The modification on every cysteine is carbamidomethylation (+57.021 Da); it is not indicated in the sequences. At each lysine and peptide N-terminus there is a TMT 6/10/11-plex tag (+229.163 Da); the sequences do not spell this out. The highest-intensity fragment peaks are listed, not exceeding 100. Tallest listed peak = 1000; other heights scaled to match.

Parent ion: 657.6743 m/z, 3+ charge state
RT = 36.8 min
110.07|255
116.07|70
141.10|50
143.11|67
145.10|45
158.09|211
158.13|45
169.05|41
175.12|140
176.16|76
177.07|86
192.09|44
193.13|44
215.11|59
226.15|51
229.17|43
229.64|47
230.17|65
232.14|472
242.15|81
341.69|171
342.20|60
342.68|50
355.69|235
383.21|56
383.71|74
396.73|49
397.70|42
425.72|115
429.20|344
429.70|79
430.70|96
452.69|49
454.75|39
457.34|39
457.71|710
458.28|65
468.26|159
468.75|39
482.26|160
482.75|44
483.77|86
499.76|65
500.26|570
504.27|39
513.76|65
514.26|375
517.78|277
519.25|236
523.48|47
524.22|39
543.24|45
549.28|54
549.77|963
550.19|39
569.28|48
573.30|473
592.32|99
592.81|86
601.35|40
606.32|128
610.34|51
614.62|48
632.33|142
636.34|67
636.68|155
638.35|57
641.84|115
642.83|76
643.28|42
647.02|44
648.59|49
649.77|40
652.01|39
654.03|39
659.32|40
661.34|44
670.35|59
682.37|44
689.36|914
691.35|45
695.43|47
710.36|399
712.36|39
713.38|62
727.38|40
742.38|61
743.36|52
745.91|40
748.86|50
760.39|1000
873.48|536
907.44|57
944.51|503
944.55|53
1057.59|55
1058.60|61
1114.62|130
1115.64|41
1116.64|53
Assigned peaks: y1 175.12 | y2 232.14 | y5 519.25 | y6 632.33 | y7 689.36 | y8 760.39 | y9 873.48 | y10 944.51 | y11 1057.59 | y12 1114.62 | b2 458.28 | b3 573.30 | b4 710.36 | b4^2 355.69 | b5^2 429.20 | b6^2 457.71 | b7^2 514.26 | b8^2 549.77 | b9^2 606.32 | b10^2 641.84 | b11^2 670.35 | y1-17 158.09 | y2-17 215.11 | y8-18 742.38 | y8-17 743.36 | y14-17^2 691.35 | y15-17^2 748.86 | b11-18^2 661.34 | a4 682.37 | precursor-64^3 636.34 | precursor-17^3 652.01 | internal GIA 242.15 | imm(H) 110.07 | tag ion 230.17 | y11+i 1058.60
Likeliest peptide: IDDHM[Oxidation]GIAIAGLTADGR (0.99)
Modified residues: oxidation on M5
Chemical formula: C80[13C]4H140N23[15N]O28S
Mass error: -4.2 ppm
Protein: Proteasome subunit alpha type (HaLaN_08589, A0A699YTA5)
Residues: 66-82
Measured neutral mass: 1970.001 Da
Order not fixed by the main ion series: I1-D2, T13-D15

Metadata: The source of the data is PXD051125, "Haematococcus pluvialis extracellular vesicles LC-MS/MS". Sample details: organism: Haematococcus pluvialis; material: extracellular vesicles from culture medium; treatment: high light (350 µmol/m2/s) and sodium acetate (45 mM) stress; extract: exosome protein extraction kit, tryptic peptides; method: TMT labelling, HPLC fractionation, LC-MS/MS. Enzyme used for proteolysis: trypsin.